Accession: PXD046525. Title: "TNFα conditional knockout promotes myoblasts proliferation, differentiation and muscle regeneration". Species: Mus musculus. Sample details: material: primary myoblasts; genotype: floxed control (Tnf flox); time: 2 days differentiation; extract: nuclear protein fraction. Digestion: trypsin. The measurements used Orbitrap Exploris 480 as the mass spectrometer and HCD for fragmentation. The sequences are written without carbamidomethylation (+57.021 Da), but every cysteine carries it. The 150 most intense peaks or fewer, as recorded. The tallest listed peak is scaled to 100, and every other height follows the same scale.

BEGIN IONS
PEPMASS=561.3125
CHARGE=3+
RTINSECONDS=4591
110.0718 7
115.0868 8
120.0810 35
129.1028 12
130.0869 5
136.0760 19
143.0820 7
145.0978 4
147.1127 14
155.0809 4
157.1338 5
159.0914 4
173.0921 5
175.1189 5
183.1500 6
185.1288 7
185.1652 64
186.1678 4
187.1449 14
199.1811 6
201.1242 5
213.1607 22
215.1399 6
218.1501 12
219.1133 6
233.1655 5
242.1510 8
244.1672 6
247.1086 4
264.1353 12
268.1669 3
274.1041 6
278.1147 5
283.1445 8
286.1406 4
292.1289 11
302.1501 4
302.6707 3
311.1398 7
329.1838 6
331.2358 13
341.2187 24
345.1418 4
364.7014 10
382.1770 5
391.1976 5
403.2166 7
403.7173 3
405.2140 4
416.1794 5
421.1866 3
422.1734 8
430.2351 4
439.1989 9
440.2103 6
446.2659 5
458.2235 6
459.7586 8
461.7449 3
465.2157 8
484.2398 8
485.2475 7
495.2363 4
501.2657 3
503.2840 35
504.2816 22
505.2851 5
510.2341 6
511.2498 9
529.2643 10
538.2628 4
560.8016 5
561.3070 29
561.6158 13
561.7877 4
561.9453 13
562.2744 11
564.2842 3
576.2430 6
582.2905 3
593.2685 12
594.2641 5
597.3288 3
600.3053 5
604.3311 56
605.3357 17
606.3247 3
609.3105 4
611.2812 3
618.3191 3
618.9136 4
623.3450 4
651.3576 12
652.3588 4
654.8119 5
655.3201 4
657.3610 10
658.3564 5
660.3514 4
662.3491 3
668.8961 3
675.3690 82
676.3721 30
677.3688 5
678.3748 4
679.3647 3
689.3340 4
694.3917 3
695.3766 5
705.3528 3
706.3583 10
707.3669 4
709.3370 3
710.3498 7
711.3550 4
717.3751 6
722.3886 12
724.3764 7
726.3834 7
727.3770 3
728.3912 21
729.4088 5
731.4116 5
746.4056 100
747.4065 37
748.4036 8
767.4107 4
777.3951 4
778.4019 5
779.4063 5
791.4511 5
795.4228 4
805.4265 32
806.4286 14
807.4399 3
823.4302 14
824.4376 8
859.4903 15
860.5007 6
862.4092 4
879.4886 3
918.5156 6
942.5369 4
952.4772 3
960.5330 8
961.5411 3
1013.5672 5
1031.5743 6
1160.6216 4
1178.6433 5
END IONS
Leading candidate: VIQYFATIAATGDLAK
Match confidence: 0.99
Share of listed intensity explained: 69% | Bonds covered: 14 of 15 | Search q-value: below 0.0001 | From protein: Myosin-3 (Myh3, P13541) | Taxon: Mus musculus | Observed mass: 1680.916 Da | Residues whose order the peaks leave open: V1-I2
Peak identities: [(115.0868, "AA-28 internal"), (120.0810, "imm F"), (129.1028, "y1-18"), (130.0869, "y1-17"), (136.0760, "imm Y"), (143.0820, "AA internal"), (145.0978, "AT-28 internal"), (147.1127, "y1"), (155.0809, "AT-18 internal"), (157.1338, "IA-28 internal"), (173.0921, "AT internal"), (185.1288, "IA internal"), (185.1652, "a2"), (186.1678, "a2 M+1"), (187.1449, "TI-28 internal"), (201.1242, "y2-17"), (213.1607, "b2"), (215.1399, "TI internal"), (218.1501, "y2"), (219.1133, "FA internal"), (242.1510, "IQ internal"), (264.1353, "QY-28 internal"), (274.1041, "TGD internal"), (283.1445, "YF-28 internal"), (286.1406, "GDL internal"), (292.1289, "QY internal"), (302.6707, "y6(2+)"), (311.1398, "YF internal"), (329.1838, "y7-18(2+)"), (331.2358, "y3"), (341.2187, "b3"), (345.1418, "ATGD internal"), (364.7014, "y8-18(2+)"), (382.1770, "YFA internal"), (405.2140, "IQY internal"), (439.1989, "QYF internal"), (446.2659, "y4"), (503.2840, "y5"), (510.2341, "QYFA internal"), (561.3070, "precursor(3+)"), (604.3311, "y6"), (605.3357, "y6 M+1"), (651.3576, "b5"), (652.3588, "b5 M+1"), (657.3610, "y7-18"), (662.3491, "y13-18(2+)"), (675.3690, "y7"), (676.3721, "y7 M+1"), (694.3917, "a6"), (722.3886, "b6"), (726.3834, "y14-18(2+)"), (728.3912, "y8-18"), (746.4056, "y8"), (747.4065, "y8 M+1"), (748.4036, "y8 M+2"), (805.4265, "b7-18"), (806.4286, "b7-18 M+1"), (823.4302, "b7"), (824.4376, "b7 M+1"), (859.4903, "y9"), (860.5007, "y9 M+1"), (918.5156, "b8-18"), (960.5330, "y10"), (961.5411, "y10 M+1"), (1013.5672, "y11-18"), (1031.5743, "y11"), (1178.6433, "y12")]